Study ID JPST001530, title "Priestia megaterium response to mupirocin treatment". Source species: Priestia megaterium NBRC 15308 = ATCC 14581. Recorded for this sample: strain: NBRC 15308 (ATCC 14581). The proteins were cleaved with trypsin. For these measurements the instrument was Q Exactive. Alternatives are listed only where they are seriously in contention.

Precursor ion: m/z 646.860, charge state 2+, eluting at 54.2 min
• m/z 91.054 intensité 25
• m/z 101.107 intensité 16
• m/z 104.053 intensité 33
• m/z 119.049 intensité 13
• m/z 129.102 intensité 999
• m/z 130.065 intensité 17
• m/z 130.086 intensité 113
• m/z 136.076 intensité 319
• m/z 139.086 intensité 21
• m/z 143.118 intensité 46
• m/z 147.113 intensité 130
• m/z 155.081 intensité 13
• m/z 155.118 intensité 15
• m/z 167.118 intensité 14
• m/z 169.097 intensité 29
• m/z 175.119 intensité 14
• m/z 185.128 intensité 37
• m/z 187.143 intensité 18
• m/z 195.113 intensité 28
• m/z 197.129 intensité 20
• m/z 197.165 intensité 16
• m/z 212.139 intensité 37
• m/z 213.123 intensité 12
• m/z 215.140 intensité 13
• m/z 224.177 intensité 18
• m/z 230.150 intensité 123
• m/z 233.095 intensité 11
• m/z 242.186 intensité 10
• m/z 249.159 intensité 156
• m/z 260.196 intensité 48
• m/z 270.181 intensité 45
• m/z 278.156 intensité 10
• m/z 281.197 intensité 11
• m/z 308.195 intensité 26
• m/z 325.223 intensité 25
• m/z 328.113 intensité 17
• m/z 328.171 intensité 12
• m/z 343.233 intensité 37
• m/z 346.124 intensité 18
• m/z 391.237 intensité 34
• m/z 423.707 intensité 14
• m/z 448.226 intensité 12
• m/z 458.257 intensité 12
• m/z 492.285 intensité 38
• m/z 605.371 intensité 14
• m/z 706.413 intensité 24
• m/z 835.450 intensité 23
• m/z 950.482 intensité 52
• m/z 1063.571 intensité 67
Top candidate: TKLDETLTMLK (prob. 99%)
Monoisotopic mass: 1291.7057 Da
Cleavages seen: 9 of 10
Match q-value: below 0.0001
Organism: Priestia megaterium
Measured neutral mass: 1291.705 Da
Peak assignments: 147.11 y1, 260.20 y2, 391.24 y3, 492.29 y4, 605.37 y5, 706.41 y6, 835.45 y7, 950.48 y8, 1063.57 y9, 230.15 b2, 343.23 b3, 458.26 b4, 129.10 y1-H2O, 130.09 y1-NH3, 242.19 y2-H2O, 212.14 b2-H2O, 213.12 b2-NH3, 325.22 b3-H2O, 328.11 DET-H2O internal, 346.12 DET internal, 101.11 immonium K, 104.05 immonium M